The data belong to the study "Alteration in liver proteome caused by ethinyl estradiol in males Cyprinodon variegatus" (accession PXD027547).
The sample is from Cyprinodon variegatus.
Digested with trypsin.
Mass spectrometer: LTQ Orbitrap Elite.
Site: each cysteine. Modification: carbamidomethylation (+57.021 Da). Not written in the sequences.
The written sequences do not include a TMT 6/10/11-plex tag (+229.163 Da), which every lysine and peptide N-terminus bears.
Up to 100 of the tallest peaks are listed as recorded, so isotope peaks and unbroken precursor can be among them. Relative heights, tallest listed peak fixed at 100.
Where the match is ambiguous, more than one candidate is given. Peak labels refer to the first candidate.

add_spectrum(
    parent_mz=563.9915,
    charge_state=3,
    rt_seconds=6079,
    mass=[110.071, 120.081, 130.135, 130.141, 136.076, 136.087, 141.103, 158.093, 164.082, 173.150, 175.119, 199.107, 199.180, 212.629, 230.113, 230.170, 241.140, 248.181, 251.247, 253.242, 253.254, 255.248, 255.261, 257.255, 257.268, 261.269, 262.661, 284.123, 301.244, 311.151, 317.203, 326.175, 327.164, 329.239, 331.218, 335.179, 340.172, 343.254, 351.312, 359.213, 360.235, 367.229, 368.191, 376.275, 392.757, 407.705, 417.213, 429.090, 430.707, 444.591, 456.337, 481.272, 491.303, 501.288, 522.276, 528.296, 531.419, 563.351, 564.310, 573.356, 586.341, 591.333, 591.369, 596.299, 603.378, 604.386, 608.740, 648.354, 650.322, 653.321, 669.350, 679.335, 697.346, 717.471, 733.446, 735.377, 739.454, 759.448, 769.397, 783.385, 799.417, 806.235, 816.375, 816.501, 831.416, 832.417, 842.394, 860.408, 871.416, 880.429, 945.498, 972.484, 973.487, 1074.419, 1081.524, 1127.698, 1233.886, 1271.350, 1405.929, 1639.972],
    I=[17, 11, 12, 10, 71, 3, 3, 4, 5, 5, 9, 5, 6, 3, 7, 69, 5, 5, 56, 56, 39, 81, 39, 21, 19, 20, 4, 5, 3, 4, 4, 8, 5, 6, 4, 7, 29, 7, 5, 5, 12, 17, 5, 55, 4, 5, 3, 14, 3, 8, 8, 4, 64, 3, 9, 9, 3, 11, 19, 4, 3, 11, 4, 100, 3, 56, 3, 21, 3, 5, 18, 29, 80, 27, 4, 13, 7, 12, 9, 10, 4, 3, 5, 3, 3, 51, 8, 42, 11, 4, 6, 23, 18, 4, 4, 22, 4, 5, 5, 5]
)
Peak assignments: 596.30 -> b4 | 697.35 -> b5 | 136.08 -> immonium Y | 230.17 -> cleaved tag | 491.30 -> y2 | 604.39 -> y3 | 376.28 -> y1 | 832.42 -> a6 | 860.41 -> b6 | 340.17 -> b5-H2O 2+ | 679.34 -> b5-H2O | 717.47 -> y4 | 669.35 -> a5 | 110.07 -> immonium H | 367.23 -> b1 | 130.14 -> reporter ion | 591.33 -> b9-H2O 2+ | 130.14 -> reporter ion | 842.39 -> b6-H2O | 241.14 -> b3 2+ | 481.27 -> b3 | 430.71 -> b6 2+ | 212.63 -> b2 2+
Rank 1: HGGDTYLLLDK - 0.99
Mods: only the fixed ones; Elemental formula: C71[13C]8H126N16[15N]2O22; Calculated monoisotopic mass: 1688.9503 Da; Matched intensity: 49%; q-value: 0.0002; Order not fixed by the main ion series: none